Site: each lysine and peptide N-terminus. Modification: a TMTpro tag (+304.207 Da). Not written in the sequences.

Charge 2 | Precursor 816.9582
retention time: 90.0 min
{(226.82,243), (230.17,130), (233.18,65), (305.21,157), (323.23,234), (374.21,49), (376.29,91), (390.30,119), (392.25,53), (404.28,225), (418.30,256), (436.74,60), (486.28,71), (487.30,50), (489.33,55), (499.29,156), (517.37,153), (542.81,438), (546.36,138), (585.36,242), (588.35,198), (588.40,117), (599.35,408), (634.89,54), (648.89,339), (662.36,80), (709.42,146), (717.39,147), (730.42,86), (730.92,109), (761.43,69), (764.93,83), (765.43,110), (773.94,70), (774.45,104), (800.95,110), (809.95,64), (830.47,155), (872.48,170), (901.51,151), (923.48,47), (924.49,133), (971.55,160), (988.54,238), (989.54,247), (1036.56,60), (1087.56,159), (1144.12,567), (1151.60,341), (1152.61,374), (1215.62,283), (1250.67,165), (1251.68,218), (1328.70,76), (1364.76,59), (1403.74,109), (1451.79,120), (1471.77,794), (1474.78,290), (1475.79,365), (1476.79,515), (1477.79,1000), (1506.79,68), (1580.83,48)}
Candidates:
1) LQYYVMSIVGR: 60%
2) LQYYVMSLVGR: 30%
Leucine and isoleucine cannot be told apart here.
Identified fragments, taking the likeliest candidate: 305.21 [tag ion], 390.30 [a1], 418.30 [b1], 546.36 [b2], 662.36 [y6], 709.42 [b3], 761.43 [y7], 872.48 [b4], 924.49 [y8], 971.55 [b5], 1087.56 [y9], 1215.62 [y10]

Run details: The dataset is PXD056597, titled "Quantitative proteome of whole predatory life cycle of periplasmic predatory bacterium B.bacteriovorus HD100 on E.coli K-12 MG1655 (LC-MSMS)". Origin (species): Bdellovibrio bacteriovorus HD100. The sample: strain: HD100 and K-12 MG1655; material: cell pellet; genotype: wild type; medium: Ca/HEPES buffer. The peptides come from proteins digested with trypsin. Acquired on Orbitrap Fusion Lumos.